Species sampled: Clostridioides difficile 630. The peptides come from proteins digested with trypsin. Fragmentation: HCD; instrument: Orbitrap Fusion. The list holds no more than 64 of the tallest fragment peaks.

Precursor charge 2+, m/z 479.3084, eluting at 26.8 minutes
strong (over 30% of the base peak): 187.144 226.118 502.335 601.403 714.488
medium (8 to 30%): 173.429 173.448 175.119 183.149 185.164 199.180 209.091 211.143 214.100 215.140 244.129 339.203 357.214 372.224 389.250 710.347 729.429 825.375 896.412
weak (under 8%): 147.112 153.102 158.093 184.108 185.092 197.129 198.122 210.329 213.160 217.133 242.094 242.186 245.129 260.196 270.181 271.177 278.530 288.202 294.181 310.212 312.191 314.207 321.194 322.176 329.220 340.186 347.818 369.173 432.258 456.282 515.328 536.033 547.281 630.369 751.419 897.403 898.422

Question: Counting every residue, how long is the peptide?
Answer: It has 8 residues.

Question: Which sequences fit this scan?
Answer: DKLVITLR - high

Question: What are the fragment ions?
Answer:
175.119,y1
288.202,y2
389.250,y3
502.335,y4
601.403,y5
714.488,y6
244.129,b2
357.214,b3
456.282,b4
158.093,y1-NH3
271.177,y2-NH3
372.224,y3-NH3
226.118,b2-H2O
339.203,b3-H2O
340.186,b3-NH3
329.220,a3
185.164,internal LV-CO
187.144,internal IT-CO
197.129,internal IT-H2O
213.160,internal LV
215.140,internal IT
242.186,internal KL
314.207,internal VIT
Probably mixed in: IPLTIADYDREK (3+, m/z 478.59): y1 147.112, b2 211.143, y3 432.258, y4 547.281, y5 710.347, y6 825.375, y7 896.412